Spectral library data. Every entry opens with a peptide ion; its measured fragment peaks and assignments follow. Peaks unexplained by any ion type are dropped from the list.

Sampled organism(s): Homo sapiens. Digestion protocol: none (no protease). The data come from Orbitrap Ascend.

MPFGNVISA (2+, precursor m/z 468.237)
<peaks>
120.081  3.0 Imm-F,
159.077  10.2 y2-H2O,
173.129  1.9 int IS-CO,
177.087  76.8 y2,
201.106  1.7 a2,
201.123  3.4 int IS,
217.134  5.8 int PF-CO,
245.128  4.0 int PF,
271.140  3.0 int GNV,
272.161  1.5 y3-H2O,
302.150  6.1 int PFG,
319.140  2.5 int FGN,
376.170  5.8 b3,
416.193  19.5 int PFGN,
418.208  1.8 int FGNV,
433.189  2.5 b4,
515.262  29.2 int PFGNV,
519.240  1.6 a5,
530.206  7.3 b5-NH3,
547.233  33.0 b5,
618.307  40.0 a6,
628.289  1.3 b6-H2O,
628.347  9.6 int PFGNVI,
629.275  31.7 b6-NH3,
646.302  100.0 b6,
731.392  8.7 a7,
742.361  12.1 b7-NH3,
759.386  13.8 b7,
786.416  4.9 y8-H2O,
828.407  4.0 b8-H2O,
846.418  1.4 b8
</peaks>
Posterior probability: 99%

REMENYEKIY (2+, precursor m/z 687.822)
<peaks>
136.076  5.4 Imm-Y,
182.081  2.2 y1,
240.134  9.1 int EK-H2O,
258.144  1.5 int EK,
286.151  1.1 b2,
295.165  6.5 y2,
423.260  3.6 y3,
546.234  5.0 b4,
660.277  9.7 b5,
795.344  9.8 a6,
806.310  1.5 b6-NH3,
823.339  19.4 b6,
924.387  13.5 a7,
935.358  4.3 b7-NH3,
952.383  100.0 b7,
1063.454  1.3 b8-NH3,
1071.485  1.1 y8-H2O,
1080.479  51.7 b8,
1175.552  34.4 b9-H2O
</peaks>
Posterior probability: 99%

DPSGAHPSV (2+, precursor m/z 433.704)
<peaks>
110.071  81.2 Imm-H,
185.092  100.0 a2,
187.108  95.8 y2-H2O,
195.077  14.2 b2-H2O,
205.119  11.1 y2,
213.087  22.0 b2,
235.119  27.8 int HP,
266.125  21.2 int GAH,
284.160  54.5 y3-H2O,
300.120  13.5 b3,
302.171  58.9 y3,
353.158  54.8 int SGAH,
367.185  12.6 y8-H2O++,
450.210  19.2 int PSGAH,
510.268  8.7 y5,
567.285  39.0 y6,
636.311  15.7 y7-H2O,
654.320  95.7 y7,
751.374  52.3 y8
</peaks>
Posterior probability: 99%

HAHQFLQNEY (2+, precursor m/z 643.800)
<peaks>
110.071  10.3 Imm-H,
120.081  16.2 Imm-F,
136.076  21.9 Imm-Y,
182.082  11.5 y1,
209.103  15.5 b2,
216.098  12.3 int NE-CO,
226.082  17.7 int NE-H2O,
242.151  4.7 int LQ,
244.093  20.6 int NE,
266.124  5.8 int HQ,
293.113  21.1 y2-H2O,
311.148  10.1 b5++,
328.152  24.6 b3-H2O,
346.163  7.2 b3,
367.691  10.4 b6++,
372.152  6.5 int QNE,
413.195  4.4 int HQF,
474.221  18.0 b4,
526.277  5.4 int HQFL,
535.219  5.1 y4-H2O,
544.750  13.8 b9-NH3++,
593.297  6.9 a5,
603.280  4.6 b5-H2O,
604.263  4.8 b5-NH3,
621.290  33.7 b5,
706.379  8.4 a6,
734.374  52.8 b6,
862.433  100.0 b7,
959.451  15.3 b8-NH3,
976.473  84.7 b8,
1105.522  57.8 b9
</peaks>
Posterior probability: 99%

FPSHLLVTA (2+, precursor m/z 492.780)
<peaks>
110.071  4.6 Imm-H,
120.081  52.8 Imm-F,
173.092  13.1 y2-H2O,
173.128  5.3 int VT-CO,
191.103  93.8 y2,
201.124  12.1 int VT,
217.133  5.4 a2,
251.150  3.4 int HL,
272.160  4.1 y3-H2O,
290.171  2.8 y3,
304.140  4.0 int PSH-H2O,
322.151  6.8 int PSH,
338.182  3.7 int SHL,
364.236  2.8 int HLL,
397.732  4.3 b7++,
410.240  5.4 y8-H2O++,
439.250  4.6 b8-H2O++,
441.225  2.7 a4,
451.267  3.8 int SHLL,
469.220  9.6 b4,
548.320  37.0 int PSHLL,
554.309  12.6 a5,
564.295  3.1 b5-H2O,
582.303  28.3 b5,
647.388  43.1 int PSHLLV,
667.393  47.0 a6,
695.388  100.0 b6,
766.460  44.2 a7,
776.448  9.8 b7-H2O,
794.457  99.2 b7,
837.483  7.0 y8,
877.495  6.4 b8-H2O,
895.503  24.4 b8
</peaks>
Posterior probability: 99%